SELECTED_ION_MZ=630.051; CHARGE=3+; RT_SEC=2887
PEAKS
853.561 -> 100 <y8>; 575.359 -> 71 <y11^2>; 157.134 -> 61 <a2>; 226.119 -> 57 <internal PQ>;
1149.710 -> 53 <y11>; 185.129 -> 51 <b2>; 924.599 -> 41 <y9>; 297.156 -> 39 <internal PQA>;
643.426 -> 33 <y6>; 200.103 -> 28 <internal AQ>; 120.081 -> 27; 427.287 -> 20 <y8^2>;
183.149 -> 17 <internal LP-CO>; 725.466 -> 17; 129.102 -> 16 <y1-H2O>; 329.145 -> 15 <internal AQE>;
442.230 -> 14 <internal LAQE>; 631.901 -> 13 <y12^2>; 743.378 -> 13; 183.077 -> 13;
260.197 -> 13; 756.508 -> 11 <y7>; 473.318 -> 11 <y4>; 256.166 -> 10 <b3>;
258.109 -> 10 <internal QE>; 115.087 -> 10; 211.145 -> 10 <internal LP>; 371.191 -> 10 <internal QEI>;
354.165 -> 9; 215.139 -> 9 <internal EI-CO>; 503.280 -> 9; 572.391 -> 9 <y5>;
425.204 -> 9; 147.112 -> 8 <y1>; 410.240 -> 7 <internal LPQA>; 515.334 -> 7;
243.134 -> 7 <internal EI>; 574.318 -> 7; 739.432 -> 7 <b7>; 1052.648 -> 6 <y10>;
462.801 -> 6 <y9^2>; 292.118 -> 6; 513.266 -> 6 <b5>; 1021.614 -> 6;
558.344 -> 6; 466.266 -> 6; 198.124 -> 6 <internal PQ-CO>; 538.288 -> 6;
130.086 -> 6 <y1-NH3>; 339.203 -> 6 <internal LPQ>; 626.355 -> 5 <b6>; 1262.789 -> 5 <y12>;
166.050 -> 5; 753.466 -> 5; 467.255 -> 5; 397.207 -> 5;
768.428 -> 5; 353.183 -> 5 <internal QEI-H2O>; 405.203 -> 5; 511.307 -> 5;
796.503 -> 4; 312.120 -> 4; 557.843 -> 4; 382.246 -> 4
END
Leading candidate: ALAQEILPQAPIAVRLGK
Assignment confidence: near certain, 99%
Calculated mass: 1887.1306 Da
Cleavages seen: 13 of 17
Protein match: Enoyl-CoA hydratase domain-containing protein 2, mitochondrial (ECHDC2, Q86YB7)
Location: 226-243
Taxon: Homo sapiens
Measured neutral mass: 1887.131 Da
Order not fixed by the main ion series: A1-L2, Q4-E5, R15-G17

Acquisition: Sample species: Homo sapiens. Proteolytic enzyme: trypsin. Fragmented using HCD.